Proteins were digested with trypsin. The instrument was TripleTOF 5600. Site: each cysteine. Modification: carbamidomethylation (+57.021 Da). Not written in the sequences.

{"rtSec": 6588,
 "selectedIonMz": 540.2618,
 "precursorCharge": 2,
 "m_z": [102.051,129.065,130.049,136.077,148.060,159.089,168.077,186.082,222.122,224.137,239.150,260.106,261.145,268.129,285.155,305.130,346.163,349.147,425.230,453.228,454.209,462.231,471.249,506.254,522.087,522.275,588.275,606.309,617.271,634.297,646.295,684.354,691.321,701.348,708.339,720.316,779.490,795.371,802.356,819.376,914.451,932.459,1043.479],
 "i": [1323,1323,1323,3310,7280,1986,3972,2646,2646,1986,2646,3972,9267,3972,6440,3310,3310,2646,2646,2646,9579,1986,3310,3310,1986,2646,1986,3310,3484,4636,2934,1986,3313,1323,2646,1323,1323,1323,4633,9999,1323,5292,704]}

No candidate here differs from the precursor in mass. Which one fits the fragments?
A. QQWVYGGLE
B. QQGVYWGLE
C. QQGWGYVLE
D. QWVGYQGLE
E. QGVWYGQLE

E, sequence QGVWYGQLE. b and y ions matched in the spectrum: 4 for A, 4 for B, 5 for C, 5 for D and 8 for E.

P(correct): 85%
Alternatives: QGVWYGQIE, 15%
Peak labels under the best match: 130.049 = y1-H2O+, 136.077 = imm. Y, 148.060 = y1+, 159.089 = imm. W, 168.077 = b2-H2O+, 261.145 = y2+, 268.129 = b3-NH3+, 285.155 = b3+, 453.228 = b4-H2O+, 454.209 = b4-NH3+, 462.231 = int YGQL, 617.271 = b5-NH3+, 634.297 = b5+, 691.321 = b6+, 795.371 = y6+, 802.356 = b7-NH3+, 819.376 = b7+, 914.451 = b8-H2O+, 932.459 = b8+